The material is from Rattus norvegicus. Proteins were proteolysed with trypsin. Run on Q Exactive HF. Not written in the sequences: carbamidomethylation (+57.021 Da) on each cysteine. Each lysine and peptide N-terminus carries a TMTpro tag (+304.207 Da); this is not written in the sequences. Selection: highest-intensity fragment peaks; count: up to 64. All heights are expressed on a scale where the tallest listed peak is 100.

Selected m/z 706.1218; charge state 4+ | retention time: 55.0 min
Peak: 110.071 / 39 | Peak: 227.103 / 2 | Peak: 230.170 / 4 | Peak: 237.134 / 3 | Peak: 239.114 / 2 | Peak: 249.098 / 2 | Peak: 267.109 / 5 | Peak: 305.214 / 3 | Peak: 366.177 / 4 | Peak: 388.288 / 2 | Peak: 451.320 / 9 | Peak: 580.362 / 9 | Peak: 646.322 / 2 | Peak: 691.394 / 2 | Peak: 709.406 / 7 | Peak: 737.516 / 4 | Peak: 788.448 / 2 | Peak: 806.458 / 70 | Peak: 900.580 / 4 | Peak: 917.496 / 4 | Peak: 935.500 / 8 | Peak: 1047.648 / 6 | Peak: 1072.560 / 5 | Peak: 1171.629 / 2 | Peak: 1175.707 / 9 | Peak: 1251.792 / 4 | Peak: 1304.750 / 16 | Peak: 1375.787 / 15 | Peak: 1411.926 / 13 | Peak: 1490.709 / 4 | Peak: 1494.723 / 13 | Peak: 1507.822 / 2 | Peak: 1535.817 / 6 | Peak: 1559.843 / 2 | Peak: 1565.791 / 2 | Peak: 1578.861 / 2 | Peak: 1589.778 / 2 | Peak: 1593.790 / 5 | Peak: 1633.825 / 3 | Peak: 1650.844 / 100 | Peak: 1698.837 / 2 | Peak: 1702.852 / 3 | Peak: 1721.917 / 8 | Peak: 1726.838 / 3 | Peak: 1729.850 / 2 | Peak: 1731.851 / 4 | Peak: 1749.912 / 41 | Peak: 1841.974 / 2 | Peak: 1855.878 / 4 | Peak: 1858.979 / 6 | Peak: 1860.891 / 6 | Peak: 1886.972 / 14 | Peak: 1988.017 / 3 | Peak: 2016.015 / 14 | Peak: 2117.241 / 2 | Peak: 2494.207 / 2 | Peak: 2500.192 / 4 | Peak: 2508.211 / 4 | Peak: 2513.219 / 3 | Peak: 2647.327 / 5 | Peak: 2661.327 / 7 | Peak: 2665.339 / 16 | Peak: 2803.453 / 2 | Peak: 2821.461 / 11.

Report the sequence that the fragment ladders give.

A precursor at m/z 706.1218 with charge 4+ means a neutral mass of 2820.458 Da.

y ladder as read from the C-terminus, with water plus a proton (19.018) as the base:
y1 451.320: +432.302 = K(+304.21)
y2 580.362: +129.042 = E
y3 709.406: +129.044 = E
y4 806.458: +97.052 = P
y5 935.500: +129.042 = E
y6 1072.560: +137.060 = H
y7 1171.629: +99.069 = V
Gap between the last y ion and the whole peptide (MH+): 1649.84 = residues left unassigned

b series, N-terminal residue first, counted from a proton (1.007):
b1 737.516: +736.509 = K(+304.21) with the terminal +304.21
b2 900.580: +163.064 = Y
b3 1047.648: +147.068 = F
b4 1175.707: +128.059 = Q
b5 1304.750: +129.043 = E
b6 1375.787: +71.037 = A
b7 1535.817: +160.030 = C(+57.02)
b8 1650.844: +115.027 = D
b9 1749.912: +99.068 = V
b10 1886.972: +137.060 = H
b11 2016.015: +129.043 = E

The matched sequence, KYFQEACDVHEPEEK, has a theoretical mass of 2820.457 Da.

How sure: 99%
Annotated peaks: 451.320 y1, 580.362 y2, 709.406 y3, 806.458 y4, 935.500 y5, 1072.560 y6, 1171.629 y7, 737.516 b1, 900.580 b2, 1047.648 b3, 1175.707 b4, 1304.750 b5, 1375.787 b6, 1535.817 b7, 1650.844 b8, 1749.912 b9, 1886.972 b10, 2016.015 b11, 691.394 y3-H2O, 788.448 y4-H2O, 917.496 y5-H2O, 1633.825 b8-NH3, 1507.822 a7, 1721.917 a9, 1858.979 a10, 1988.017 a11, 2821.461 precursor, 227.103 EP internal, 237.134 VH internal, 239.114 HE-CO internal, 249.098 HE-H2O internal, 267.109 HE internal, 366.177 VHE internal, 110.071 immonium H, 305.214 intact tag